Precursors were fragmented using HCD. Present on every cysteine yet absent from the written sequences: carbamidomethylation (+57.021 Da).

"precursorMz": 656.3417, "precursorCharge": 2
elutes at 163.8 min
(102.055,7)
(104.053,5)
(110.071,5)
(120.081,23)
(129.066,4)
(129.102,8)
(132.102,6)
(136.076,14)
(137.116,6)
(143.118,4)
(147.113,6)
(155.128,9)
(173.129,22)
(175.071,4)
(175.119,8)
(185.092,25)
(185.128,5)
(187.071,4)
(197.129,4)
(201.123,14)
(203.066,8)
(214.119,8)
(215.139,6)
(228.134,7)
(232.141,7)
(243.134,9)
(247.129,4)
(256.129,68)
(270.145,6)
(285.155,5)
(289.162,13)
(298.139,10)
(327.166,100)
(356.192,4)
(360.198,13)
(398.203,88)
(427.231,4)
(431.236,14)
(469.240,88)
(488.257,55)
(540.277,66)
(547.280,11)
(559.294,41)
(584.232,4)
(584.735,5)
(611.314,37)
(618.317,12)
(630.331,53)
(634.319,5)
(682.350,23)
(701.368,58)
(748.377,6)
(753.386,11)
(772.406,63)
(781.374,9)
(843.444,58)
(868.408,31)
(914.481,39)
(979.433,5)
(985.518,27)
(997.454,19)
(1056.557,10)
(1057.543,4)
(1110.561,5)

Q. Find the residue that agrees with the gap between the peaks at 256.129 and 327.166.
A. The interval measures 71.037 and matches alanine (A), residue mass 71.037.

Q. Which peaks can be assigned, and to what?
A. y8 (559.29); y9 (630.33); y10 (701.37); y11 (772.41); y12 (843.44); y13 (914.48); y14 (985.52); y15 (1056.56); b2 (185.09); b3 (256.13); b4 (327.17); b5 (398.20); b6 (469.24); b7 (540.28); b8 (611.31); b9 (682.35); b10 (753.39); y2-H2O (129.07); a3 (228.13); int(AAA) (214.12); int(AAAA) (285.16)

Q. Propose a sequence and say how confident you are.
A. [Acetyl]-AAAAAAAAAAAAAAAGAG [90%]

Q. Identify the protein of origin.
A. Solute carrier family 12 member 2 (SLC12A2, P55011), residues 93 to 110 (not unique: other genes encoding it, 1).

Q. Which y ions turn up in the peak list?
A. y8, y9, y10, y11, y12, y13, y14 and y15.

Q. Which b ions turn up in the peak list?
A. b2, b3, b4, b5, b6, b7, b8, b9 and b10.